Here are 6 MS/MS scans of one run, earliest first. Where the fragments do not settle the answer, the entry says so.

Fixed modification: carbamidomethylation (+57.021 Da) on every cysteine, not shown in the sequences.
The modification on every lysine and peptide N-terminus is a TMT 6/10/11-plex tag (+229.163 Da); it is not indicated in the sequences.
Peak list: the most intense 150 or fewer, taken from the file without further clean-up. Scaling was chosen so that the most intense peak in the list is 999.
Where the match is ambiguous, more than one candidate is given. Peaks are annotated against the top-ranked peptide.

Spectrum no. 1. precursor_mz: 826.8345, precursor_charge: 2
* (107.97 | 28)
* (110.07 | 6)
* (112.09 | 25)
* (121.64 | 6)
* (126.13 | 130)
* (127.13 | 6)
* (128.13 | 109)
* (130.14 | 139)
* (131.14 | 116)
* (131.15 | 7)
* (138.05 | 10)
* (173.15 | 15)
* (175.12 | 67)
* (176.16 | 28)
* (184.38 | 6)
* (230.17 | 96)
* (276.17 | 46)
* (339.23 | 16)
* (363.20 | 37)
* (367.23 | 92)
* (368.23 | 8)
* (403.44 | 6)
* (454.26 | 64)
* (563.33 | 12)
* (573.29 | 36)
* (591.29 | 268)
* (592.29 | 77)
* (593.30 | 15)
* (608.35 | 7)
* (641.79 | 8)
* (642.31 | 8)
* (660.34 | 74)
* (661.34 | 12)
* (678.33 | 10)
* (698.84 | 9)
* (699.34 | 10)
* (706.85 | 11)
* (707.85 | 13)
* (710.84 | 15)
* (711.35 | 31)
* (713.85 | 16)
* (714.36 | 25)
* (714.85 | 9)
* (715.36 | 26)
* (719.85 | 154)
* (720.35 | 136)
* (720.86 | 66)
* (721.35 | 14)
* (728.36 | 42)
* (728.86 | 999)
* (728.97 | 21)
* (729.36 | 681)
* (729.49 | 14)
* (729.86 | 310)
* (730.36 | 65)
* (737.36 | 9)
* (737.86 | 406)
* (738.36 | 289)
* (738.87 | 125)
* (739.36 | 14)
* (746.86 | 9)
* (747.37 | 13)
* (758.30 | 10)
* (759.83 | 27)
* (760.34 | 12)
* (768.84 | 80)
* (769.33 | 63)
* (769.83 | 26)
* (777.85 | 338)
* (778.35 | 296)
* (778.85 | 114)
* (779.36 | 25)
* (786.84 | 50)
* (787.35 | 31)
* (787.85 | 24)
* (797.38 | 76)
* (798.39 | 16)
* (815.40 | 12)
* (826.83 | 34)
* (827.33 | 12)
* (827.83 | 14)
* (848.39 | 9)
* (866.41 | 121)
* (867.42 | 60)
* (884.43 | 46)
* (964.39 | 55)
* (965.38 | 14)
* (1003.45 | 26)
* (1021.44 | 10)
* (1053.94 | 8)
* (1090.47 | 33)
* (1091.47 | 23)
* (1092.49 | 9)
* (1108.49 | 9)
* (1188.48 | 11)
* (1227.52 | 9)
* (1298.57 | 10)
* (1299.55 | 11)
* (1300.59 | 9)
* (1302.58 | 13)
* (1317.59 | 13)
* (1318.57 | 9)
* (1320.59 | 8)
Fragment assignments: 175.12 -> y1 +R, 276.17 -> y2 +T, 363.20 -> y3 +S, 591.29 -> y5 +PM, 367.23 -> b1 +H, 454.26 -> b2 +S, 573.29 -> y5-H2O, 1188.48 -> y10-H3PO4, 660.34 -> b4-H3PO4, 964.39 -> b6-H3PO4, 339.23 -> a1, 563.33 -> a3, 777.85 -> precursor-H3PO4^2+, 826.83 -> precursor^2+, 110.07 -> H immonium, 112.09 -> R-NH3 immonium, 230.17 -> cleaved tag, 126.13 -> tag reporter, 127.13 -> tag reporter, 128.13 -> tag reporter, 130.14 -> tag reporter, 131.14 -> tag reporter, 131.15 -> tag reporter, 368.23 -> b1 13C, 592.29 -> y5 13C, 593.30 -> y5 13C2, 661.34 -> b4-H3PO4 13C, 778.35 -> precursor-H3PO4^2+ 13C, 778.85 -> precursor-H3PO4^2+ 13C2, 779.36 -> precursor-H3PO4^2+ 13C3, 827.33 -> precursor^2+ 13C, 827.83 -> precursor^2+ 13C2
Candidate sequences: {"HSHS[+79.9663]HS[+79.9663]PMSTR": "high, 98%"}
Explained intensity: 34%; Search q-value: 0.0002; Species: Mus musculus

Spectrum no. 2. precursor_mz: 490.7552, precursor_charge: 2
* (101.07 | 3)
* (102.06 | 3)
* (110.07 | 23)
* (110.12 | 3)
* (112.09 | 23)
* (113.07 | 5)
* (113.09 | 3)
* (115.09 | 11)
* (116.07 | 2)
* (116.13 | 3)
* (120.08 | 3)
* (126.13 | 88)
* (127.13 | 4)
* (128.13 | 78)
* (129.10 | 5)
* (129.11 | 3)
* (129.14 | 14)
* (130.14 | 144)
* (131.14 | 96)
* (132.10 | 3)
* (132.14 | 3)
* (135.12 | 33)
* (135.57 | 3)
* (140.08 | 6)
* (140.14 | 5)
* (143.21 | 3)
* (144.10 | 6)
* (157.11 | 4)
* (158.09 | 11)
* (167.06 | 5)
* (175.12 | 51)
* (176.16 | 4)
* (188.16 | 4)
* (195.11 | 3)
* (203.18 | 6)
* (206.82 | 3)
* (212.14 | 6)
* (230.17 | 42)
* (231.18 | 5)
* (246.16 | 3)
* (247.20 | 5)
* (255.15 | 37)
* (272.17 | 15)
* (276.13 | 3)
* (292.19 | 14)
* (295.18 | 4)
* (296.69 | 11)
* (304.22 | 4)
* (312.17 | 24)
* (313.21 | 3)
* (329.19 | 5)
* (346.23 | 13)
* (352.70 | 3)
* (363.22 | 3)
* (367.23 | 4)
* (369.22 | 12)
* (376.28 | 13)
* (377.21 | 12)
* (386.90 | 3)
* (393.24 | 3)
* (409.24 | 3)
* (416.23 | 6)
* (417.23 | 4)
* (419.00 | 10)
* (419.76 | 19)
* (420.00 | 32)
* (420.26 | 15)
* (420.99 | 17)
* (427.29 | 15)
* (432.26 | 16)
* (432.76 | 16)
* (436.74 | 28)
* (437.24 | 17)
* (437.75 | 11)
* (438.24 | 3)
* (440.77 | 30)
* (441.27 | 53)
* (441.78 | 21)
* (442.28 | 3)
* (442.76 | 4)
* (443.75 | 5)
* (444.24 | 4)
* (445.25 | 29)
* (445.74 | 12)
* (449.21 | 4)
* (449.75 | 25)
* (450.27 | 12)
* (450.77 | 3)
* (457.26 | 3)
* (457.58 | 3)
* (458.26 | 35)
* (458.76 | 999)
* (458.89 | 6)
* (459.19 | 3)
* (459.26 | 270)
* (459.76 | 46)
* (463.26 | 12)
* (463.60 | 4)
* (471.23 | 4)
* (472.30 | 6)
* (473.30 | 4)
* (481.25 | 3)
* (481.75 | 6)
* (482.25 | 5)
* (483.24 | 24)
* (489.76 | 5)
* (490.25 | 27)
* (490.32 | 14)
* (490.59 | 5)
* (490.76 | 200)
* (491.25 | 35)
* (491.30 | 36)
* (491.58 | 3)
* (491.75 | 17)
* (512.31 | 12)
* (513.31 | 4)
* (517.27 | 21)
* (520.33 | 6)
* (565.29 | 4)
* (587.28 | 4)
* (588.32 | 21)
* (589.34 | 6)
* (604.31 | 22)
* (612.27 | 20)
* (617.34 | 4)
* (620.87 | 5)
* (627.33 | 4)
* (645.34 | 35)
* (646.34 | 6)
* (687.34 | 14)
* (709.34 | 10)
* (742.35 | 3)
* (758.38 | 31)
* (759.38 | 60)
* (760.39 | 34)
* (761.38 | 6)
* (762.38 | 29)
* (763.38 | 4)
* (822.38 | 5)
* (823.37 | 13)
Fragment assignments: 175.12 -> y1 +R, 272.17 -> y2 +P, 329.19 -> y3 +G, 416.23 -> y4 +S, 517.27 -> y5 +T, 604.31 -> y6 +S, 377.21 -> b1 +M[+15.9949], 709.34 -> b5, 157.11 -> y1-H2O, 158.09 -> y1-NH3, 255.15 -> y2-NH3, 312.17 -> y3-NH3, 587.28 -> y6-NH3, 588.32 -> b4-CH4SO, 645.34 -> b5-CH4SO, 458.76 -> precursor-CH4SO^2+, 481.75 -> precursor-H2O^2+, 490.76 -> precursor^2+, 112.09 -> R-NH3 immonium, 129.11 -> R immonium, 230.17 -> cleaved tag, 126.13 -> tag reporter, 127.13 -> tag reporter, 128.13 -> tag reporter, 129.14 -> tag reporter, 130.14 -> tag reporter, 131.14 -> tag reporter, 113.09 -> R-NH3 immonium 13C, 132.14 -> tag reporter 13C, 231.18 -> cleaved tag 13C, 459.26 -> precursor-CH4SO^2+ 13C, 459.76 -> precursor-CH4SO^2+ 13C2, 482.25 -> precursor-H2O^2+ 13C, 491.25 -> precursor^2+ 13C, 491.75 -> precursor^2+ 13C2
Candidate sequences: {"M[+15.9949]STSGPR": "fairly high, 90%"}
Explained intensity: 68%; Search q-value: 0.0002; Species: Mus musculus

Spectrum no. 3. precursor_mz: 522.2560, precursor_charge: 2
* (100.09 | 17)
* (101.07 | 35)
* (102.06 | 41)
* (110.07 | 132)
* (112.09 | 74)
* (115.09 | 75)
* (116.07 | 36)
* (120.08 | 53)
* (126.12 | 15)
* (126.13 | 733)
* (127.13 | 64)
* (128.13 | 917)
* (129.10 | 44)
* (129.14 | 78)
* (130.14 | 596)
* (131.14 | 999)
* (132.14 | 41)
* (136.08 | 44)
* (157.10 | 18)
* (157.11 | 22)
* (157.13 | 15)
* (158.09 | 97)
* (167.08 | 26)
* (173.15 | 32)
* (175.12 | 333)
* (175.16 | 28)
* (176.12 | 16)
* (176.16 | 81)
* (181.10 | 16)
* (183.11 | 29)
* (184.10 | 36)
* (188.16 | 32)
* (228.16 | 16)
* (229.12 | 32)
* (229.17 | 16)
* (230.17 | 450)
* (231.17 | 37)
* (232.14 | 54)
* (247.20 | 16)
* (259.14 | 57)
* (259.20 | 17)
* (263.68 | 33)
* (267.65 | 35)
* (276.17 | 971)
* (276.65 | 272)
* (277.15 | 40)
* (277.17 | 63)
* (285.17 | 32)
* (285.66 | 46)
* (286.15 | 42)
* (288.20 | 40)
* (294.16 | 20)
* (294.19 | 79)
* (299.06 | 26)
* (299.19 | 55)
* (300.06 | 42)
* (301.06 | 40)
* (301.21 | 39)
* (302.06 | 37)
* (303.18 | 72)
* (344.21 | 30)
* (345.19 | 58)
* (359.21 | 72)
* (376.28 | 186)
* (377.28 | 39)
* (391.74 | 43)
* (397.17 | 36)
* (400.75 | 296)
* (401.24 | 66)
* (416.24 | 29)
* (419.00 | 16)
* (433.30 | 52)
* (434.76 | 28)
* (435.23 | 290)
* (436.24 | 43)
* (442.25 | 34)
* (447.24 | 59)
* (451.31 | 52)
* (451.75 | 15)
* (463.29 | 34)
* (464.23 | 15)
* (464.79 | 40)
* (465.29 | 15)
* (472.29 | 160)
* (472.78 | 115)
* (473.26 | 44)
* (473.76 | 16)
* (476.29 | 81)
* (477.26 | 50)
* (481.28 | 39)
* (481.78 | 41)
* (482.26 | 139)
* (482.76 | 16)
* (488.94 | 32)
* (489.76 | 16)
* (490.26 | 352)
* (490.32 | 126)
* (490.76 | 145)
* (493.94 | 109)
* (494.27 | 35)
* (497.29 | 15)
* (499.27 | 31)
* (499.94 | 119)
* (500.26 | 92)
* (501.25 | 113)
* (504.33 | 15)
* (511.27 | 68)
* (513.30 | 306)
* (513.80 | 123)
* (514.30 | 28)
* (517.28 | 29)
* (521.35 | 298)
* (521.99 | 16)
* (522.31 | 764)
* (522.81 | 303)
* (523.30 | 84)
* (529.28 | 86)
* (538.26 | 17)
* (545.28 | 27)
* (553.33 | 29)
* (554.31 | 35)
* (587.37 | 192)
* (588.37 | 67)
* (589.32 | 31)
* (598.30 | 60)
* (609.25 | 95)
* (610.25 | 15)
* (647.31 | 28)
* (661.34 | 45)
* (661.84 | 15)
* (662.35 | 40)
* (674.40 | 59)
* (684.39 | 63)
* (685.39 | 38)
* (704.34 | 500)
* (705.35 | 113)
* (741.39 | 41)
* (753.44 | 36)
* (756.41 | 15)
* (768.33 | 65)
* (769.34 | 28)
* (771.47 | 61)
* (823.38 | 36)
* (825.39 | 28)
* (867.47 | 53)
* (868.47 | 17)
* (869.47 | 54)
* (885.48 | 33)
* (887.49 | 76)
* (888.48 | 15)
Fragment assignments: nothing assigned
Candidate sequences: no confident match

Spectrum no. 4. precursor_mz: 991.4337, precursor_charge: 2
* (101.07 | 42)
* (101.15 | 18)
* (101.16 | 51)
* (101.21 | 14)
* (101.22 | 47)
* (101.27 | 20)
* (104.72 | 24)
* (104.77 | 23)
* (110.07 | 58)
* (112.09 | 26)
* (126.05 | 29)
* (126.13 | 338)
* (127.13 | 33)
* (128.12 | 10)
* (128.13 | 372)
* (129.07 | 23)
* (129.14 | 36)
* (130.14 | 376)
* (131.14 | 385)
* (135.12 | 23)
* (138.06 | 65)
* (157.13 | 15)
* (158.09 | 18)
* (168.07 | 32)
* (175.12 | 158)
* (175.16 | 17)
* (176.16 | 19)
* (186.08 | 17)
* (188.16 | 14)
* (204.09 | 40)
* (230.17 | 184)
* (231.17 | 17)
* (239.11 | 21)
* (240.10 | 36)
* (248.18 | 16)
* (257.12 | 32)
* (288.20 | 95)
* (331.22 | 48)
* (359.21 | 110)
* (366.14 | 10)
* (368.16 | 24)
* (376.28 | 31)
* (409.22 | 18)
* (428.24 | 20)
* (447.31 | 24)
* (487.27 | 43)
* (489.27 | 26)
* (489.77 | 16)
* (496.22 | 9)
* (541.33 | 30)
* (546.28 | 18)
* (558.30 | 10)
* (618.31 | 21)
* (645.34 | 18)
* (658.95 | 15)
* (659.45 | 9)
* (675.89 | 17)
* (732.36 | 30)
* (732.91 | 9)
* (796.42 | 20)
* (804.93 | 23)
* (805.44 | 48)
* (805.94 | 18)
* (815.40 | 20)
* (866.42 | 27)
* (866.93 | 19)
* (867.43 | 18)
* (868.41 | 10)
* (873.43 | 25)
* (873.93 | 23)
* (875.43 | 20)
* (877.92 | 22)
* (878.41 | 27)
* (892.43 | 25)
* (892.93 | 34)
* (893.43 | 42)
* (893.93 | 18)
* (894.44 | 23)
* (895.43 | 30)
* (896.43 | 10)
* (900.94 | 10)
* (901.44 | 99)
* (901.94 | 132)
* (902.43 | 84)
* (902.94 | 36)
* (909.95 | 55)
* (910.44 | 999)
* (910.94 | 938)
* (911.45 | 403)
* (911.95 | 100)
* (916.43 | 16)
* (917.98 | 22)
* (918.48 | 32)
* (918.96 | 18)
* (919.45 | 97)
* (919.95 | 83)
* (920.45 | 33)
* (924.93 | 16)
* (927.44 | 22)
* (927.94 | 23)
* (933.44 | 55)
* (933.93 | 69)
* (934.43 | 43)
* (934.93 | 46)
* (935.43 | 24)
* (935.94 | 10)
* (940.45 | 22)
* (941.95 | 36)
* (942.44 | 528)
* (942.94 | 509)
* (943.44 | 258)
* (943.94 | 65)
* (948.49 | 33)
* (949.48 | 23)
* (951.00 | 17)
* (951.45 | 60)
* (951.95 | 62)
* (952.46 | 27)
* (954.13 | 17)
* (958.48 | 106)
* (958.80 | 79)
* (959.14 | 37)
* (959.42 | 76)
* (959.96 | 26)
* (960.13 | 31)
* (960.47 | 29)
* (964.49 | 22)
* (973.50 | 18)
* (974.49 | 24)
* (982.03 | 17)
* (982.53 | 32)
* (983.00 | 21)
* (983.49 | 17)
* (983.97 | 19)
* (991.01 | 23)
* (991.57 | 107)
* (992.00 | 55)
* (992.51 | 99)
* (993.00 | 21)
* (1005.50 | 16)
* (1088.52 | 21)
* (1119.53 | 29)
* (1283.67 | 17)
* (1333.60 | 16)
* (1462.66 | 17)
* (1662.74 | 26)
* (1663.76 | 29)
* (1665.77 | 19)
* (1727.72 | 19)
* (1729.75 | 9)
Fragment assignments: 175.12 -> y1 +R, 288.20 -> y2 +L, 359.21 -> b1 +E, 487.27 -> b2 +Q, 618.31 -> b3 +M, 158.09 -> y1-NH3, 558.30 -> y6-H2O, 645.34 -> y7-H3PO4, 732.36 -> y8-H3PO4, 1005.50 -> y11-H3PO4, 1119.53 -> y12-H3PO4, 815.40 -> b5-CH4SO, 331.22 -> a1, 942.44 -> precursor-H3PO4^2+, 101.07 -> Q immonium, 112.09 -> R-NH3 immonium, 230.17 -> cleaved tag, 126.13 -> tag reporter, 127.13 -> tag reporter, 128.12 -> tag reporter, 128.13 -> tag reporter, 129.14 -> tag reporter, 130.14 -> tag reporter, 131.14 -> tag reporter, 231.17 -> cleaved tag 13C, 942.94 -> precursor-H3PO4^2+ 13C, 943.44 -> precursor-H3PO4^2+ 13C2, 943.94 -> precursor-H3PO4^2+ 13C3
Candidate sequences: {"EQMM[+15.9949]NSSVSS[+79.9663]GSGSLR": "very low, 25%", "EQMM[+15.9949]NSSVSSGS[+79.9663]GSLR": "very low, 25%", "EQMM[+15.9949]NSSVSSGSGS[+79.9663]LR": "very low, 25%", "EQMM[+15.9949]NSSVS[+79.9663]SGSGSLR": "very low, 10%"}
Species: Mus musculus

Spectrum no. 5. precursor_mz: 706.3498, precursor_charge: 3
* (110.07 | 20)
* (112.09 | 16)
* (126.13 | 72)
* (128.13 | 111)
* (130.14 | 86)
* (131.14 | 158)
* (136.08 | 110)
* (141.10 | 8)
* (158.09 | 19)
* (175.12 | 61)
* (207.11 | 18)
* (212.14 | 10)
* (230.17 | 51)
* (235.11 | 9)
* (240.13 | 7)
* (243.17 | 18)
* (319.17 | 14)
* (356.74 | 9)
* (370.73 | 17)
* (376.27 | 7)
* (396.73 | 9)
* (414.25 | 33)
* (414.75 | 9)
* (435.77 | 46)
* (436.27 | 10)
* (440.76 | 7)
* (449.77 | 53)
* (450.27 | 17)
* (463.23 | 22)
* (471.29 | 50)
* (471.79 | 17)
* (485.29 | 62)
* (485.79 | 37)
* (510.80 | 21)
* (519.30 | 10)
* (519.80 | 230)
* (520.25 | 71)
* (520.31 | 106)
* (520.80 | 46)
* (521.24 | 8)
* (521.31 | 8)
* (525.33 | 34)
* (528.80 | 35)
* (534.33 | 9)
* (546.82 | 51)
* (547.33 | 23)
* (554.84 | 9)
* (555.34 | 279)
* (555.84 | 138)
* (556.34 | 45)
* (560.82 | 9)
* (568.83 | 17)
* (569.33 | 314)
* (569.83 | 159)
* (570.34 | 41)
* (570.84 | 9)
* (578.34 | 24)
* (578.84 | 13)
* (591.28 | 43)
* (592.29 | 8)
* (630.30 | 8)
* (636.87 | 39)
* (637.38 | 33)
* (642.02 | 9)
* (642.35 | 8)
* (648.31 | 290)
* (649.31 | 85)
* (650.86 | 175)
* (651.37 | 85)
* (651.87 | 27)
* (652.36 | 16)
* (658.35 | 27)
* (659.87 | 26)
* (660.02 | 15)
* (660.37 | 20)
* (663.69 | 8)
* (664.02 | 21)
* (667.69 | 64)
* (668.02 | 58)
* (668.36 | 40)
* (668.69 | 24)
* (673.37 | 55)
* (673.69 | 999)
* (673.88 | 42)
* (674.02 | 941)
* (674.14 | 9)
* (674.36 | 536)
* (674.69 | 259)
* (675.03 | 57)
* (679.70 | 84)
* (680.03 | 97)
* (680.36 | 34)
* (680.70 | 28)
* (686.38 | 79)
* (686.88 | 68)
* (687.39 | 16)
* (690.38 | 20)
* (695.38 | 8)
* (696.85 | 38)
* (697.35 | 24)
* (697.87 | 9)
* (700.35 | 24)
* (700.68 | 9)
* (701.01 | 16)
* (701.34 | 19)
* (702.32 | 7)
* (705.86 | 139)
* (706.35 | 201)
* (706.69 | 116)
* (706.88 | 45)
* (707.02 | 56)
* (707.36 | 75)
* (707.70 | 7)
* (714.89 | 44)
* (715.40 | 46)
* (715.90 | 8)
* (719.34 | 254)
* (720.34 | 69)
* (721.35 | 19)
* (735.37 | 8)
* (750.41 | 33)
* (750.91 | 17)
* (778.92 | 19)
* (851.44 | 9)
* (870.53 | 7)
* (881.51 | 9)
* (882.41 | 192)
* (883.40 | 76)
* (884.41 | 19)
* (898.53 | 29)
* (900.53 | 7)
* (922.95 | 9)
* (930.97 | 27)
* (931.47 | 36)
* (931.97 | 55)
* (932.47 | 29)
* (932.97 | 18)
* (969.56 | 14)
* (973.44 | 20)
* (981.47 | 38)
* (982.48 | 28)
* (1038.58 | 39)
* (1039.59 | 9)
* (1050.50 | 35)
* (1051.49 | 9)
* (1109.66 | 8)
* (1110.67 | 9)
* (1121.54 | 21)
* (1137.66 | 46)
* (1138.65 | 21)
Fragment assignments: 175.12 -> y1 +R, 319.17 -> y3 +GS, 463.23 -> y5 +GS, 520.25 -> y6 +G, 591.28 -> y7 +A, 648.31 -> y8 +G, 719.34 -> y9 +A, 882.41 -> y10 +Y, 981.47 -> y11 +V, 243.17 -> b2^2+ +VR, 370.73 -> b5^2+ +PAS, 414.25 -> b6^2+ +S, 898.53 -> b7 +A, 449.77 -> b7^2+, 969.56 -> b8 +A, 485.29 -> b8^2+, 735.37 -> b12^2+, 158.09 -> y1-NH3, 630.30 -> y8-H2O, 701.34 -> y9-H2O, 702.32 -> y9-NH3, 1050.50 -> y12-H3PO4, 1121.54 -> y13-H3PO4, 881.51 -> b7-NH3, 440.76 -> b7-H2O^2+, 1038.58 -> b9-H3PO4, 519.80 -> b9-H3PO4^2+, 1137.66 -> b10-H3PO4, 569.33 -> b10-H3PO4^2+, 650.86 -> b11-H3PO4^2+, 686.38 -> b12-H3PO4^2+, 714.89 -> b13-H3PO4^2+, 750.41 -> b14-H3PO4^2+, 778.92 -> b15-H3PO4^2+, 870.53 -> a7, 673.69 -> precursor-H3PO4^3+, 700.35 -> precursor-H2O^3+, 706.35 -> precursor^3+, 207.11 -> internal YA-CO, 235.11 -> internal YA, 112.09 -> R-NH3 immonium, 136.08 -> Y immonium, 230.17 -> cleaved tag, 126.13 -> tag reporter, 128.13 -> tag reporter, 130.14 -> tag reporter, 131.14 -> tag reporter, 414.75 -> b6^2+ 13C, 450.27 -> b7^2+ 13C, 485.79 -> b8^2+ 13C, 521.24 -> y6 13C, 569.83 -> b10-H3PO4^2+ 13C, 570.34 -> b10-H3PO4^2+ 13C2, 570.84 -> b10-H3PO4^2+ 13C3, 649.31 -> y8 13C, 651.37 -> b11-H3PO4^2+ 13C, 651.87 -> b11-H3PO4^2+ 13C2, 674.02 -> precursor-H3PO4^3+ 13C, 674.36 -> precursor-H3PO4^3+ 13C2, 674.69 -> precursor-H3PO4^3+ 13C3, 686.88 -> b12-H3PO4^2+ 13C, 687.39 -> b12-H3PO4^2+ 13C2, 706.69 -> precursor^3+ 13C, 707.02 -> precursor^3+ 13C2, 720.34 -> y9 13C, 721.35 -> y9 13C2, 750.91 -> b14-H3PO4^2+ 13C, 883.40 -> y10 13C, 884.41 -> y10 13C2, 982.48 -> y11 13C, 1039.59 -> b9-H3PO4 13C
Candidate sequences: {"VRPASSAAS[+79.9663]VYAGAGGSGSR": "high, 99%"}
Explained intensity: 73%; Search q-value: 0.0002; Species: Mus musculus

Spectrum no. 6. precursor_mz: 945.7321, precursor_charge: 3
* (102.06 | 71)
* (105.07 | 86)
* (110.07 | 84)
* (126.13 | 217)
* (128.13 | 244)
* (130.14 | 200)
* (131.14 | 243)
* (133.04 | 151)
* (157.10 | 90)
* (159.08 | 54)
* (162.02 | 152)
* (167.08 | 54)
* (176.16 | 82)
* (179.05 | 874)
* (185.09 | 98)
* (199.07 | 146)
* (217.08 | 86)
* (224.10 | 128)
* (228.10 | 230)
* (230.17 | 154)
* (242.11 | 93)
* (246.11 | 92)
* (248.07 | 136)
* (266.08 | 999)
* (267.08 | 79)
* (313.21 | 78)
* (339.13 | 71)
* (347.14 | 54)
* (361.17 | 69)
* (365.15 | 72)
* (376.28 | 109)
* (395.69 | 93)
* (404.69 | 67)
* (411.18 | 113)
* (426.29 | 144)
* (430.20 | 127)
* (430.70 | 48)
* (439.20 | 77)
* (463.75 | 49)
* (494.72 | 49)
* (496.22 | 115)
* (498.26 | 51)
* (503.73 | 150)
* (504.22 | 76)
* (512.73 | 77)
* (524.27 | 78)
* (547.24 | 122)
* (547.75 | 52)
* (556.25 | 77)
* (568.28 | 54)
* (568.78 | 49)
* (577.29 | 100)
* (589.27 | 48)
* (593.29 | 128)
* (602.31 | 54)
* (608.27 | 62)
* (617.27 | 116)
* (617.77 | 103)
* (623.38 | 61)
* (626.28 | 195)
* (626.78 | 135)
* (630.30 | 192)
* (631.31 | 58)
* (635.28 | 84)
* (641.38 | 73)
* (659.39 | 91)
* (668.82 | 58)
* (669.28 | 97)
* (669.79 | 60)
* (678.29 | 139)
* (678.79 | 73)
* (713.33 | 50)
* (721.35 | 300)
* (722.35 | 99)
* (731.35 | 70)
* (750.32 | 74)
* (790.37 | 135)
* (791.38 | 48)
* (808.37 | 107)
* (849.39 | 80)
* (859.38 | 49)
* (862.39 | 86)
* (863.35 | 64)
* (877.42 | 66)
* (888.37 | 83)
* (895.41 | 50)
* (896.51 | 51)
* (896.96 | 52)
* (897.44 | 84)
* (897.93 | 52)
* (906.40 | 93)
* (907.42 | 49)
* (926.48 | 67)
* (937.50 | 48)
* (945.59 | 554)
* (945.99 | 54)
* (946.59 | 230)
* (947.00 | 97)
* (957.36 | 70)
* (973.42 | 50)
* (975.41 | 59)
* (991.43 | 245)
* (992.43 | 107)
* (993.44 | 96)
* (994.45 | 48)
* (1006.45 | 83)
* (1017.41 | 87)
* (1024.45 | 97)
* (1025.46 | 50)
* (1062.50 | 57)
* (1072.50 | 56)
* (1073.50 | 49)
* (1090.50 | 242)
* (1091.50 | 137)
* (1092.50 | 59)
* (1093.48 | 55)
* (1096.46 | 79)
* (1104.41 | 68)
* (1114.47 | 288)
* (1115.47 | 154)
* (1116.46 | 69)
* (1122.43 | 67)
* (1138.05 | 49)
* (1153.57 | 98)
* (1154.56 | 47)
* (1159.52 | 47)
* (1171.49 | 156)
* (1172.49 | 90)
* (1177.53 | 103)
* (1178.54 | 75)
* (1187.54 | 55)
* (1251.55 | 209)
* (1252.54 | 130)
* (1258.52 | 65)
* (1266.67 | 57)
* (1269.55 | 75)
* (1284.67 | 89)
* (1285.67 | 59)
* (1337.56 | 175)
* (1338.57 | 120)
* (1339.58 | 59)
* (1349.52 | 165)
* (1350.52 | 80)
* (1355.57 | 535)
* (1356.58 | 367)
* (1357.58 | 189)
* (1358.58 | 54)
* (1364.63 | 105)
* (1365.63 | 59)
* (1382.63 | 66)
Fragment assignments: 179.05 -> y1 +C, 266.08 -> y2 +S, 365.15 -> y3 +V, 863.35 -> y7, 1017.41 -> y9 +PG, 1114.47 -> y10 +P, 1171.49 -> y11 +G, 1258.52 -> y12 +S, 1355.57 -> y13 +P, 678.29 -> y13^2+, 411.18 -> b1 +T[+79.9663], 524.27 -> b2 +L, 1122.43 -> b7, 248.07 -> y2-H2O, 347.14 -> y3-H2O, 1096.46 -> y10-H2O, 1337.56 -> y13-H2O, 669.28 -> y13-H2O^2+, 426.29 -> b2-H3PO4, 593.29 -> b3-H3PO4, 721.35 -> b4-H3PO4, 895.41 -> b6-H3PO4, 1024.45 -> b7-H3PO4, 1104.41 -> b7-H2O, 1269.55 -> b10-H3PO4, 1349.52 -> b10-H2O, 1382.63 -> b11-H3PO4, 157.10 -> internal PS-CO, 159.08 -> internal GT, 167.08 -> internal PS-H2O, 185.09 -> internal PS, 199.07 -> internal SE-H2O, 217.08 -> internal SE, 224.10 -> internal PSG-H2O, 228.10 -> internal SGT-H2O, 242.11 -> internal PSG, 246.11 -> internal SGT, 102.06 -> E immonium, 110.07 -> H immonium, 133.04 -> C(cam) immonium, 230.17 -> cleaved tag, 126.13 -> tag reporter, 128.13 -> tag reporter, 130.14 -> tag reporter, 131.14 -> tag reporter, 267.08 -> y2 13C, 669.79 -> y13-H2O^2+ 13C, 678.79 -> y13^2+ 13C, 722.35 -> b4-H3PO4 13C, 1025.46 -> b7-H3PO4 13C, 1115.47 -> y10 13C, 1116.46 -> y10 13C2, 1172.49 -> y11 13C, 1338.57 -> y13-H2O 13C, 1339.58 -> y13-H2O 13C2, 1350.52 -> b10-H2O 13C, 1356.58 -> y13 13C, 1357.58 -> y13 13C2, 1358.58 -> y13 13C3
Candidate sequences: {"T[+79.9663]LS[+79.9663]QSSESGTLPSGPPGHTMEVSC": "medium, 75%", "T[+79.9663]LSQS[+79.9663]SESGTLPSGPPGHTMEVSC": "very low, 20%"}
Species: Mus musculus

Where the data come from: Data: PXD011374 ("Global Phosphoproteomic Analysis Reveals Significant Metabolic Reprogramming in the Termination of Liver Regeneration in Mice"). The sample was prepared from Mus musculus. Sample details: material: liver; extract: phosphopeptides (IMAC enrichment). Enzyme used for proteolysis: trypsin. Instrument: Q Exactive Plus, HCD.